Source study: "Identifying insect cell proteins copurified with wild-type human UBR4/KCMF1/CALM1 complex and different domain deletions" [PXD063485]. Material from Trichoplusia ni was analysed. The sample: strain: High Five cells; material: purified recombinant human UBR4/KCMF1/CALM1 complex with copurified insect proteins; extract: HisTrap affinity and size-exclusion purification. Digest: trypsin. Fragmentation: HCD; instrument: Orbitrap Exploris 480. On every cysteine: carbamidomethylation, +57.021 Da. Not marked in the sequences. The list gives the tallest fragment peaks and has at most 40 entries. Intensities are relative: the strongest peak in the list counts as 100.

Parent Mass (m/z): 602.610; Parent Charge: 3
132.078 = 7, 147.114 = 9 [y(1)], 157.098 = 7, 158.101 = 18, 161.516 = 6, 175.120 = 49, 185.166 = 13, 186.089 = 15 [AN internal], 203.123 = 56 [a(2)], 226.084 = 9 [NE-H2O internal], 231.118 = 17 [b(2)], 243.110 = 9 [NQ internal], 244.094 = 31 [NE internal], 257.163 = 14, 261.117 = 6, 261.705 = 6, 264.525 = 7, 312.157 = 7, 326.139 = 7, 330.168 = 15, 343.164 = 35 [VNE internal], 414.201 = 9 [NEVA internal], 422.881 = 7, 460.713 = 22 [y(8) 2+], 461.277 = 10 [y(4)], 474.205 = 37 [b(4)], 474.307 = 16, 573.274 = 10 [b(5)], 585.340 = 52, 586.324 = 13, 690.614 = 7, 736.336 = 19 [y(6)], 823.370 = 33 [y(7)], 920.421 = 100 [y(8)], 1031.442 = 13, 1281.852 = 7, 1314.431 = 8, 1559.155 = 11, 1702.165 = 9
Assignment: MVNEVANQPSCDNSIK - 99%
Mods: only the fixed ones
Monoisotopic mass: 1804.8084 Da
Matched intensity: 58%
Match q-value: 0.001
Source protein: Eukaryotic translation initiation factor 4 gamma 3 isoform X1 (LOC113495640, A0A7E5VPR5)
Organism: Trichoplusia ni
Observed mass: 1804.808 Da